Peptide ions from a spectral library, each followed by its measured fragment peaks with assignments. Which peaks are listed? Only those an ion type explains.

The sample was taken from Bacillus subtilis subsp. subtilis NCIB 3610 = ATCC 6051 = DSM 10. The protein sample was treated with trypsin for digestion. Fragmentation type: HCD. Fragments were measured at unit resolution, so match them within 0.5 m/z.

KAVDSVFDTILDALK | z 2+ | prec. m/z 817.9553
[1035.31,80] [y9]
[888.26,61] [y8]
[809.06,52] [p-H2O++]
[773.64,79] [y7]
[747.28,54] [b7]
[672.36,67] [y6]
[600.31,70] [b6]
[559.17,100] [y5]
[501.30,49] [b5]
[446.17,58] [y4]
[414.23,64] [b4]
[331.11,66] [y3]
[299.14,76] [b3]
[260.24,60] [y2]
[242.16,43] [y2-H2O]
Confidence: confident

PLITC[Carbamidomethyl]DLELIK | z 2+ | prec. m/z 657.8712
[1105.62,19] [y9 13C]
[1104.59,44] [y9]
[992.41,26] [y8 13C]
[991.40,43] [y8]
[942.42,13] [b8]
[890.37,15] [y7]
[730.48,11] [y6]
[648.96,28] [p-H2O++]
[615.31,14] [y5]
[502.14,11] [y4]
[373.17,18] [y3]
[324.30,23] [b3]
[260.12,12] [y2]
[243.09,15] [y2-NH3]
[242.16,11] [y2-H2O]
[211.11,100] [b2]
Confidence: confident